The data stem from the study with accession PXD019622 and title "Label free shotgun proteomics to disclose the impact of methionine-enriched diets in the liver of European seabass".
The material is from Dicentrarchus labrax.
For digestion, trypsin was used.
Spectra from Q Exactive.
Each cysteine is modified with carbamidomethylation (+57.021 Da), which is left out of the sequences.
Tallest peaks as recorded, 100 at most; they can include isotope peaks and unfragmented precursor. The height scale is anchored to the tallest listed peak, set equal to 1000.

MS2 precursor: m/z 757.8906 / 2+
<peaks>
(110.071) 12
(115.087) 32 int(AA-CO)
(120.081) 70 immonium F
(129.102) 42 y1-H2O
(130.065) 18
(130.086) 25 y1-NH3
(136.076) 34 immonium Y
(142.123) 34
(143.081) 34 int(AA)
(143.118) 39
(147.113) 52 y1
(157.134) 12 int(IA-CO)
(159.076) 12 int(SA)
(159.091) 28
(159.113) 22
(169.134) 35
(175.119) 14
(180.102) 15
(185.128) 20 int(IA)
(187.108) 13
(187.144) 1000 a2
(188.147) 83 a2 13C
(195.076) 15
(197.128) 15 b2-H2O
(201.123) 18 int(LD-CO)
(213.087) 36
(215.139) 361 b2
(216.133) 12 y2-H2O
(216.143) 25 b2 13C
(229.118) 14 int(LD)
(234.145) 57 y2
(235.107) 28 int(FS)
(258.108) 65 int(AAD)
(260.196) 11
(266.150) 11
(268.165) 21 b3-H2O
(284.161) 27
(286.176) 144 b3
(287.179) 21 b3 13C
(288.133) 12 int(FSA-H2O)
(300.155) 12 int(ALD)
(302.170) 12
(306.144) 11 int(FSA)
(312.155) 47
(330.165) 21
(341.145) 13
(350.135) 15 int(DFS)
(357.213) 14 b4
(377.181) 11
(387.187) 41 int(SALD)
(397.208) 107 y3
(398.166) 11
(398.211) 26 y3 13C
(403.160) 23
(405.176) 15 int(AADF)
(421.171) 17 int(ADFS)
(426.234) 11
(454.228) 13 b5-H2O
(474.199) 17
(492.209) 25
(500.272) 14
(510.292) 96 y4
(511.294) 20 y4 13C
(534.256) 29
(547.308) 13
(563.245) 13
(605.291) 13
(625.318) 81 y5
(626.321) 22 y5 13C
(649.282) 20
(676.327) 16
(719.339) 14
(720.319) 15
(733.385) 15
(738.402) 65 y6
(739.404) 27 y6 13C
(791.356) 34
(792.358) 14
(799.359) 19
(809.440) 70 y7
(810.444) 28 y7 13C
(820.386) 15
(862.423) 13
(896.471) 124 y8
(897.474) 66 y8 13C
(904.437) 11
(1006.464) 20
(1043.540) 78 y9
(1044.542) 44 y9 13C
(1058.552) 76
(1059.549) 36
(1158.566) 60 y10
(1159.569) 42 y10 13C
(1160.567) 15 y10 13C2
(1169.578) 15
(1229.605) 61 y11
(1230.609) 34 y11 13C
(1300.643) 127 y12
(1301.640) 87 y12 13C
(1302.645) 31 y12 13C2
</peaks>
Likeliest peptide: TIAADFSALDIYSK (prob. 0.99)
Mods: none
Error: +0.1 ppm
Protein's organism: Dicentrarchus labrax
Order not fixed by the main ion series: T1-I2